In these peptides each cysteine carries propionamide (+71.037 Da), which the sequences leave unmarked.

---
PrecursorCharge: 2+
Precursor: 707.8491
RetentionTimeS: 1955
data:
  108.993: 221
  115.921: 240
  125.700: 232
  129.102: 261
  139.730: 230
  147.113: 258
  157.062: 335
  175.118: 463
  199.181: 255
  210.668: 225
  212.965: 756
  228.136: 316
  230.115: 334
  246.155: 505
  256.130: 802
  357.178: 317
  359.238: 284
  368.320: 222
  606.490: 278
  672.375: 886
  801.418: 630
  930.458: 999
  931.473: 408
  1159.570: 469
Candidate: [Formyl]-QVTQEEGQQLAR, probability 90%
Intensity explained: 64% | Backbone bonds with an ion: 9 of 11 | From protein: RAS related 2 (RRAS2, A5PKL2) | Residues: 136-147 | Species: Bos taurus | Measured neutral mass: 1413.684 Da | Order not fixed by the main ion series: G7-Q9
Explained peaks: 930.46 y8; 672.38 y6; 256.13 b2; 801.42 y7; 246.16 y2; 1159.57 y10; 175.12 y1; 157.06 b1; 230.12 internal TQ; 357.18 b3; 228.14 a2; 359.24 y3

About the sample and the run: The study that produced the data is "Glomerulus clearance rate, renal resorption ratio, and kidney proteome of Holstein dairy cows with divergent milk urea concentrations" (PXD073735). The sample was prepared from Bos taurus. Sample details: strain: German Holstein; material: kidney cortex and medulla; medium: total mixed ration, 15% crude protein. The peptides come from proteins digested with trypsin. Measured on Q Exactive HF.